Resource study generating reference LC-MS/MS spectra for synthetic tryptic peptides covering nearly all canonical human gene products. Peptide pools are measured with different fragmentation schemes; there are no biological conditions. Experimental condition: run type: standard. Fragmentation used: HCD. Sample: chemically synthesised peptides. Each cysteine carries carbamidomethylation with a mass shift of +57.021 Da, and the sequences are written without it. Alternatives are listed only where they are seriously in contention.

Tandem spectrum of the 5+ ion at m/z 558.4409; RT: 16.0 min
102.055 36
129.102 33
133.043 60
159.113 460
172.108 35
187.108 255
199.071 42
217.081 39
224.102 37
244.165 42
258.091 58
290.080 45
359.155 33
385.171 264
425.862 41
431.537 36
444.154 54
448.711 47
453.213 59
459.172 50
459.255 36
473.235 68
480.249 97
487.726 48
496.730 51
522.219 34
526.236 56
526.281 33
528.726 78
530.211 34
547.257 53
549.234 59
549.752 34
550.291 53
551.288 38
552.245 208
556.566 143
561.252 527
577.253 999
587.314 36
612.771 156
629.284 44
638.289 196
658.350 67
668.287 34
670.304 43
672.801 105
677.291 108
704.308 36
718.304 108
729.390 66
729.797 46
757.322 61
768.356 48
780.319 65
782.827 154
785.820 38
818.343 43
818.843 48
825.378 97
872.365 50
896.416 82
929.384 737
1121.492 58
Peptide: RQGHAPEESEPGCEAPCAGPCHAQR (0.99)
Modified residues: only the fixed ones
Precursor mass error: +0.8 ppm
Intensity explained: 59%
Bond coverage: 12 of 24
Precursor neutral mass: 2787.168 Da
Fragment matches: 102.055 imm E, 133.043 imm C(cam), 199.071 ES-H2O internal, 217.081 ES internal, 258.091 PC internal, 290.080 CE internal, 385.171 y10^3+, 425.862 b12^3+, 444.154 EPGC internal, 448.711 y8^2+, 453.213 b8^2+, 487.726 b9-H2O^2+, 496.730 b9^2+, 522.219 b14^3+, 528.726 y9^2+, 552.245 b10-H2O^2+, 556.566 y15^3+, 561.252 b10^2+, 577.253 y10^2+, 612.771 y11^2+, 629.284 b12-H2O^2+, 638.289 b12^2+, 668.287 y12-H2O^2+, 677.291 y12^2+, 718.304 b13^2+, 768.356 y6, 782.827 b14^2+, 785.820 y14^2+, 818.343 b15^2+, 818.843 b15^2+ isotope, 825.378 y7, 896.416 y8, 1121.492 b10